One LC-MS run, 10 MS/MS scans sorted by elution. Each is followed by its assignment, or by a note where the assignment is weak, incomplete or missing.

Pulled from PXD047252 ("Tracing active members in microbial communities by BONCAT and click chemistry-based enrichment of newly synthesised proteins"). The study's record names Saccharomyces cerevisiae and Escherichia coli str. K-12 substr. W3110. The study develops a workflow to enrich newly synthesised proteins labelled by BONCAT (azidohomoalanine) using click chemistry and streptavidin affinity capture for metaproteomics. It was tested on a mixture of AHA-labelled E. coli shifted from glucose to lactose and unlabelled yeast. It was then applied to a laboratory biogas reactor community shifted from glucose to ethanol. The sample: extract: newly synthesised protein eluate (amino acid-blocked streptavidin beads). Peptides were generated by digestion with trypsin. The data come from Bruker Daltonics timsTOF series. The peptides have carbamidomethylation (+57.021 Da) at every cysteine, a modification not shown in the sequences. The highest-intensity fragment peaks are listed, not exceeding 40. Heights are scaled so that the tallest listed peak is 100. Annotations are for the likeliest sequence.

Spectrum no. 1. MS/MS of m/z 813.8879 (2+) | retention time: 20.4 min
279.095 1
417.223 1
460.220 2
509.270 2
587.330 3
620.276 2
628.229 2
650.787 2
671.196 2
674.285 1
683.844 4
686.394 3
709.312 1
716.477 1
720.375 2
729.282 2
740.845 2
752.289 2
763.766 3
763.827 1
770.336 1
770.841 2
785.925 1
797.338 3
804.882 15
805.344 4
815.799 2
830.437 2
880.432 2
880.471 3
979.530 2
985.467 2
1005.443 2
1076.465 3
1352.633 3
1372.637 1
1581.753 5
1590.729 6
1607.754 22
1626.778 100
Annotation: 830.437: y7 | 797.338: b7 | 1005.443: b9 | 1076.465: b10 | 620.276: b11^2 | 1352.633: b12 | 740.845: b13^2 | 804.882: precursor-18^2 | 1626.778: precursor
Rank 1: YGFDADKHAAYIQK (confidence 0.75); alternatively QMGNSEVGHVNLGAGR via the M+1 peak (confidence 0.10)
More than one sequence is compatible with the scan.
Neutral mass: 1625.761 Da

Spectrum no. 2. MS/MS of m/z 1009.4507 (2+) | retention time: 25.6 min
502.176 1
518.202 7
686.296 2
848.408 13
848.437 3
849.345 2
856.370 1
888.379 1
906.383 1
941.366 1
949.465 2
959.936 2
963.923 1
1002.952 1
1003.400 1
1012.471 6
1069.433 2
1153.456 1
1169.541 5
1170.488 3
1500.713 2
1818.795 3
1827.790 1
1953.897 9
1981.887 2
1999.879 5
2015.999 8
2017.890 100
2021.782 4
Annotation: 848.408: y8 | 949.465: y9 | 1169.541: y11 | 1500.713: y14 | 1818.795: y17 | 518.202: b5 | 686.296: b7 | 849.345: b8 | 906.383: b9 | 1069.433: b10 | 1170.488: b11 | 888.379: b9-18 | 1153.456: b11-17 | 2017.890: precursor
Rank 1: AQGNM[+15.9949]PAYGYTPPYTDGAK (confidence 0.90)
Mods: oxidation on M5 | Calculated monoisotopic mass: 2016.8887 Da | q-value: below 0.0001 | Species: Escherichia coli | Neutral mass: 2016.887 Da

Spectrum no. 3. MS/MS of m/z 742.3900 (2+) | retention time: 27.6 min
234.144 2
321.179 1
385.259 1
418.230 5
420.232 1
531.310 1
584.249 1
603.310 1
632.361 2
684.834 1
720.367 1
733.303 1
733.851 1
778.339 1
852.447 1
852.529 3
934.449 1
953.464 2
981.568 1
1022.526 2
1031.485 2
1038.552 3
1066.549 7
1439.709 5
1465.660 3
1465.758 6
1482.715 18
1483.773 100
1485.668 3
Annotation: 234.144: y2 | 321.179: y3 | 418.230: y4 | 531.310: y5 | 632.361: y6 | 953.464: b9 | 1066.549: b10 | 720.367: b7-17 | 1038.552: a10 | 1483.773: precursor
Rank 1: [-17.0265]-QAIRVEGDTLPSSK (confidence 0.90)
Mods: cyclisation to pyroglutamate on the N-terminus | Calculated monoisotopic mass: 1482.7678 Da | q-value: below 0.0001 | Species: Escherichia coli | Neutral mass: 1482.765 Da

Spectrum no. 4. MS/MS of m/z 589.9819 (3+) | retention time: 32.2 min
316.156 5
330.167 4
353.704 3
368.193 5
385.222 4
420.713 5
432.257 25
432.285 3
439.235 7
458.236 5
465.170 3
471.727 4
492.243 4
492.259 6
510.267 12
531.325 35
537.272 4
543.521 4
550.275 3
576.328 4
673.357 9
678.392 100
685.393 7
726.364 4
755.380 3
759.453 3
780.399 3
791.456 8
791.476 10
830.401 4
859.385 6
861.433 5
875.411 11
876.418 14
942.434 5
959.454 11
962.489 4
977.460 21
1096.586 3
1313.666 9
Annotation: 432.257: y4 | 531.325: y5 | 678.392: y6 | 791.476: y7 | 385.222: b3 | 876.418: b8 | 977.460: b9 | 368.193: b3-17 | 439.235: b4-17 | 510.267: b5-17 | 859.385: b8-17 | 959.454: b9-18 | 537.272: b10-17^2 | 330.167: internal DTI
Rank 1: QKQAAFSDTIFVVGTR (confidence 0.90)
Mods: none | Calculated monoisotopic mass: 1766.9315 Da | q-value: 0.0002 | Species: Escherichia coli | Neutral mass: 1766.924 Da

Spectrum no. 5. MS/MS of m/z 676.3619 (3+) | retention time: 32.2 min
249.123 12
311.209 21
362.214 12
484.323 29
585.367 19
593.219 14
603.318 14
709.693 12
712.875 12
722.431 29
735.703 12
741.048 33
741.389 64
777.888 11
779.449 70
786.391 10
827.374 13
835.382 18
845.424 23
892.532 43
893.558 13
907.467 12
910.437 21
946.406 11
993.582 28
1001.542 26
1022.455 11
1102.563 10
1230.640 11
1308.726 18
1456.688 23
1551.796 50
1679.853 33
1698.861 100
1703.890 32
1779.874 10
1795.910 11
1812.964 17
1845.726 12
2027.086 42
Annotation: 484.323: y4 | 585.367: y5 | 722.431: y6 | 779.449: y7 | 892.532: y8 | 993.582: y9 | 1551.796: y14 | 1698.861: y15 | 311.209: b3-18 | 1230.640: b11-18 | 2027.086: precursor
Rank 1: SKIFEDNSLTIGHTPLVR (confidence 0.90)
Mods: none | Calculated monoisotopic mass: 2026.0847 Da | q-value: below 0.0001 | Species: Escherichia coli | Neutral mass: 2026.064 Da

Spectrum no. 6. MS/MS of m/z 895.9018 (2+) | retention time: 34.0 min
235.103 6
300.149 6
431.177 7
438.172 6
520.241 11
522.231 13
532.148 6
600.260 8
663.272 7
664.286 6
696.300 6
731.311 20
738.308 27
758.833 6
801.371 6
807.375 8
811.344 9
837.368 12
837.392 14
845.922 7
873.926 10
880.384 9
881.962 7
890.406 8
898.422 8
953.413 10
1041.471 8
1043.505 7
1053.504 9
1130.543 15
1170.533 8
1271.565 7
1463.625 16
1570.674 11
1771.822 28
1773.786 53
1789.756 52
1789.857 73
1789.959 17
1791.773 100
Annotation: 522.231: y4 | 738.308: y6 | 837.368: y7 | 1041.471: y9 | 1170.533: y10 | 1271.565: y11 | 520.241: b5 | 1053.504: b10
Rank 1: AVYADTEGFVSEMDTR (confidence 0.90)
Mods: none | Calculated monoisotopic mass: 1789.7829 Da | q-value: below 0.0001 | Species: Escherichia coli | Neutral mass: 1789.789 Da

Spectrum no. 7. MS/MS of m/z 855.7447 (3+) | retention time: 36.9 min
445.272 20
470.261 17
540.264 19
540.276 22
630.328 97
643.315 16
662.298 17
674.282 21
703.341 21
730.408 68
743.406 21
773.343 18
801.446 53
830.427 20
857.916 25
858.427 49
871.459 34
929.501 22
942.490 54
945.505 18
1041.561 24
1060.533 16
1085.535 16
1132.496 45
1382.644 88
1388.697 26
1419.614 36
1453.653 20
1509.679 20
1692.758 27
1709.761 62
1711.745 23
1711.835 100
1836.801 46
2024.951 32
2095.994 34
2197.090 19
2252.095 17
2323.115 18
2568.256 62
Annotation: 1382.644: y11 | 2024.951: y18 | 2095.994: y19 | 2252.095: y21 | 2323.115: y22 | 470.261: b5
Rank 1: ELAGVAGCAVAIAPPEM[+15.9949]YIDM[+15.9949]AKR (confidence 0.90)
Mods: oxidation on M17 and oxidation on M21 | Calculated monoisotopic mass: 2564.2437 Da | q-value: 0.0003 | Species: Escherichia coli | Neutral mass: 2564.212 Da

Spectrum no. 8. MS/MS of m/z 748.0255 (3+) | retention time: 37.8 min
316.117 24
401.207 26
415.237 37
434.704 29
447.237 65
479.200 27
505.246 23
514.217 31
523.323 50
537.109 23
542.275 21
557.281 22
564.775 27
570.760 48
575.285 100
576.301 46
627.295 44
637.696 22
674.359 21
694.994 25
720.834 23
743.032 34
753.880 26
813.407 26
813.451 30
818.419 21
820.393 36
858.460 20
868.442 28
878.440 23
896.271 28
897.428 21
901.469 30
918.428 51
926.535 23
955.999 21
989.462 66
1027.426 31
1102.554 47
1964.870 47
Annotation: 447.237: y5 | 575.285: y6 | 674.359: y7 | 918.428: y9 | 989.462: y10 | 1102.554: y11 | 1027.426: b9 | 514.217: b9^2 | 570.760: b10^2 | 627.295: b11^2 | 557.281: y6-18 | 818.419: y16-18^2 | 415.237: internal GIML
Rank 1: ALCDEHGIMLIADEVQSGAGR (confidence 0.90)
Mods: only the fixed ones | Calculated monoisotopic mass: 2241.0518 Da | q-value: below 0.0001 | Species: Escherichia coli | Neutral mass: 2241.055 Da

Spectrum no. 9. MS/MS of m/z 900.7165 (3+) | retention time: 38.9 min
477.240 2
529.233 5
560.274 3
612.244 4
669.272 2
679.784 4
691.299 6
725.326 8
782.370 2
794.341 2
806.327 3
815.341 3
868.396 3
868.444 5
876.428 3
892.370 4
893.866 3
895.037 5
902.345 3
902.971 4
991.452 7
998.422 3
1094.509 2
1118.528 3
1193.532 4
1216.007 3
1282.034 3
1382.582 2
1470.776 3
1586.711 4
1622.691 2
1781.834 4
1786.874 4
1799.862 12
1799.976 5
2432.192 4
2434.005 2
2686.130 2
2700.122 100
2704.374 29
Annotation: 876.428: y7 | 991.452: y8 | 1193.532: y10 | 691.299: y12^2 | 1282.034: y23^2 | 612.244: b5 | 725.326: b6 | 998.422: b9 | 794.341: b7-18 | 679.784: b13-18^2 | 895.037: precursor-17^3
Rank 1: HMDDIISGEFSSGMMADWANDDKK (confidence 0.90)
Mods: none | Calculated monoisotopic mass: 2699.1302 Da | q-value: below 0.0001 | Species: Escherichia coli | Neutral mass: 2699.128 Da

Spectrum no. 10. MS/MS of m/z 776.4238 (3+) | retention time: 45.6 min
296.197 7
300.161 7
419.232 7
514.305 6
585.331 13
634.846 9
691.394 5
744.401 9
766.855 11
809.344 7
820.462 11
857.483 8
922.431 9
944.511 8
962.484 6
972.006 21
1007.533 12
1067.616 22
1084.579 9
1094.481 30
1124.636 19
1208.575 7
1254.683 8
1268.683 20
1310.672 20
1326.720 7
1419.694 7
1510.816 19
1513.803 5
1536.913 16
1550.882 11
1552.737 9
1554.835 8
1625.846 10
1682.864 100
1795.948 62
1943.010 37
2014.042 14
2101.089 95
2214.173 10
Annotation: 1268.683: y10 | 634.846: y10^2 | 691.394: y11^2 | 1510.816: y12 | 1625.846: y13 | 1682.864: y14 | 1795.948: y15 | 1943.010: y16 | 972.006: y16^2 | 2014.042: y17 | 1007.533: y17^2 | 2101.089: y18 | 2214.173: y19 | 296.197: b3-18 | 514.305: b5-18
Rank 1: ILSAFIGDEIPQEILEERVR (confidence 0.99)
Mods: none | Calculated monoisotopic mass: 2326.2533 Da | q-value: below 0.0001 | Species: Escherichia coli | Neutral mass: 2326.250 Da